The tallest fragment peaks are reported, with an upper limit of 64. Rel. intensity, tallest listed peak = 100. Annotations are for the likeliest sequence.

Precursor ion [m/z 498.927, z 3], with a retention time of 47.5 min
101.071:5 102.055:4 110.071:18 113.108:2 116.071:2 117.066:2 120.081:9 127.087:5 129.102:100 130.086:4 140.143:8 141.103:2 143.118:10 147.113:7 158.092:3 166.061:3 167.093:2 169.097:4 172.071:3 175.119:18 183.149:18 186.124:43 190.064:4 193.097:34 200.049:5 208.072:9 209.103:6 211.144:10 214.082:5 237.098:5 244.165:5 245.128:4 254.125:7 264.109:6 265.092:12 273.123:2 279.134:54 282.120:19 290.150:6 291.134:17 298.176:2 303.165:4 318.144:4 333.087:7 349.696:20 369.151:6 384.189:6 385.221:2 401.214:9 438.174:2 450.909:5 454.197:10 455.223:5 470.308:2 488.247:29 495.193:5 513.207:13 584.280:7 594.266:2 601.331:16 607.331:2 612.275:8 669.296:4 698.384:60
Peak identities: {"y1": 175.119, "y3": 401.214, "y4": 488.247, "y5": 601.331, "y6": 698.384, "y6(2+)": 349.696, "y12(2+)": 607.331, "y13(3+)": 450.909, "b2": 282.120, "b3": 369.151, "b5": 513.207, "b6": 612.275, "b7": 669.296, "y1-17": 158.092, "y3-17": 384.189, "b2-18": 264.109, "b4-18": 438.174, "b5-18": 495.193, "b6-18": 594.266, "a1": 117.066, "a2": 254.125, "a6": 584.280, "internal PLS": 298.176, "immonium E": 102.055, "immonium H": 110.071}
Candidates: {"[Carbamidomethyl]-SHSSGVGKPLSPER": "65%", "SH[Carbamidomethyl]SSGVGKPLSPER": "10%"}
Neutral mass: 1493.759 Da

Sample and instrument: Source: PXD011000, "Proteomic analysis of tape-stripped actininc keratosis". Sample: Homo sapiens. Sample details: material: skin stratum corneum (tape strip); clinical group: actinic keratosis lesion. The digest was prepared with trypsin. Fragmentation: HCD; instrument: Q Exactive.